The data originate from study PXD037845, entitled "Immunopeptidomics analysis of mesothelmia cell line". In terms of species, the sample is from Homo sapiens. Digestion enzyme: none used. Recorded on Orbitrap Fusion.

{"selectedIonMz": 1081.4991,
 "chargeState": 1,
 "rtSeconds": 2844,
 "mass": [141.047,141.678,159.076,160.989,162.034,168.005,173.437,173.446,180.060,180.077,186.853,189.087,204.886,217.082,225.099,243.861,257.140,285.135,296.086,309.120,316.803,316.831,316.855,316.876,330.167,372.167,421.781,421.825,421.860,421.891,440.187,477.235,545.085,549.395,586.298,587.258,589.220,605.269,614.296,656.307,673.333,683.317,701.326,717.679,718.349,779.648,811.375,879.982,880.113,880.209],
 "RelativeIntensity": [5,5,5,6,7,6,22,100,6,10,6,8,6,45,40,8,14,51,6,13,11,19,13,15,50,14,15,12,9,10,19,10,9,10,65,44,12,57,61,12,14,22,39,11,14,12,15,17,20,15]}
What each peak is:
- y5, 605.269
- b2 +SE, 217.082
- b3 +I, 330.167
- b4 +F, 477.235
- b5 +H, 614.296
- b6 +S, 701.326
- y5-H2O, 587.258
- b6-H2O, 683.317
- b7-H2O, 811.375
- a2, 189.087
- a5, 586.298
- a6, 673.333
- FHS internal, 372.167
- HSQS internal, 440.187
Potential peptides:
- SEIFHSQSF (0.99)
Mods: none
Monoisotopic mass: 1080.4876 Da
Precursor mass error: +3.9 ppm
Matched intensity: 46%
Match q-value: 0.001
From protein: Septin-10 (SEPTIN10, Q9P0V9)
Neutral mass: 1080.492 Da
Order not shown by the fragments: S1-E2, Q7-F9